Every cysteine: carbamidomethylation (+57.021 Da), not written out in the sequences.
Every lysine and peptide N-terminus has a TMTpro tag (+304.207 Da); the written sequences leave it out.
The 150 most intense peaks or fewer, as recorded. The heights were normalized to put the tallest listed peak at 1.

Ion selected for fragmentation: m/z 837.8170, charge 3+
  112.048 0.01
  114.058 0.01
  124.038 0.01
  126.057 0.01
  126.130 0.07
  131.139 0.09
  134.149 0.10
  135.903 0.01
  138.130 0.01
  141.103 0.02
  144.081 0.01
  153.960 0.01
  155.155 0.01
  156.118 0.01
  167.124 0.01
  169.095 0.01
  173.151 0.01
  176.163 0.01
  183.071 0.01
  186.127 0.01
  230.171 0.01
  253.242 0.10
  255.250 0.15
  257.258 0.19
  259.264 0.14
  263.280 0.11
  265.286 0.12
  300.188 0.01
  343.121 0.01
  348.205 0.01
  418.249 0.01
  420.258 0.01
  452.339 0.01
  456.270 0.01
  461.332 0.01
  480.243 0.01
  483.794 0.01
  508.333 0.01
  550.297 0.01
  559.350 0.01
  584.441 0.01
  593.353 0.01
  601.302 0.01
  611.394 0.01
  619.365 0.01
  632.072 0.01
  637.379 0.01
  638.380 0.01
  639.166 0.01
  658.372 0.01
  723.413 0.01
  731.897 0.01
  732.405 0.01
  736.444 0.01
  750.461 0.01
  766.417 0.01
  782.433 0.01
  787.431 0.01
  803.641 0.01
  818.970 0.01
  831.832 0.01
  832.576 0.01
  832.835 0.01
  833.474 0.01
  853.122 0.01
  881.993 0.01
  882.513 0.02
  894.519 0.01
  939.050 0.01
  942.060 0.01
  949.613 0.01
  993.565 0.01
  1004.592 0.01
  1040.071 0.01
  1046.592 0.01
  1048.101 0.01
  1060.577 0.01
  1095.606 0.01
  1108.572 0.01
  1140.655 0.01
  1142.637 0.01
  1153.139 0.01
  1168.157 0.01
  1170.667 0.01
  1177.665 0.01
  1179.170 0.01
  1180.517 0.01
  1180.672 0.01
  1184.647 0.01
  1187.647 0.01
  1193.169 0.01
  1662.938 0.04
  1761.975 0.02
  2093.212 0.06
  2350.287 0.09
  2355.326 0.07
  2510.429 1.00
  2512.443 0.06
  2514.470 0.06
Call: NPAPARPLPEDTVVIEGK
Probability: 60%
Runners-up: none
Peak labels:
134.149 → tag reporter
131.139 → tag reporter
126.130 → tag reporter
2093.212 → y17
1662.938 → b13
1761.975 → b14
831.832 → p-H2O 3+
637.379 → y3
750.461 → y4
456.270 → b6 2+
993.565 → b16-H2O 2+
782.433 → b12 2+
619.365 → y3-H2O
559.350 → a3
731.897 → b11 2+
508.333 → y2
894.519 → b6-NH3
638.380 → y3 iso1

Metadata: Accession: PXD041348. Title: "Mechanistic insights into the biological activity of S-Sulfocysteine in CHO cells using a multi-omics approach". The sample under study is from Cricetulus griseus. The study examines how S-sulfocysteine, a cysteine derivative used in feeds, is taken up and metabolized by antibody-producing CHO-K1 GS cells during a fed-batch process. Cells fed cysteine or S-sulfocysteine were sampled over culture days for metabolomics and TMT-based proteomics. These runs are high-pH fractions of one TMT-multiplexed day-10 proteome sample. The sample: run type: fraction series; strain: CHO-K1 GS; material: cells; extract: tryptic peptides, high pH reversed-phase fraction; fraction: fraction 2. Protease for the digest: trypsin. MS/MS acquired on timsTOF Pro.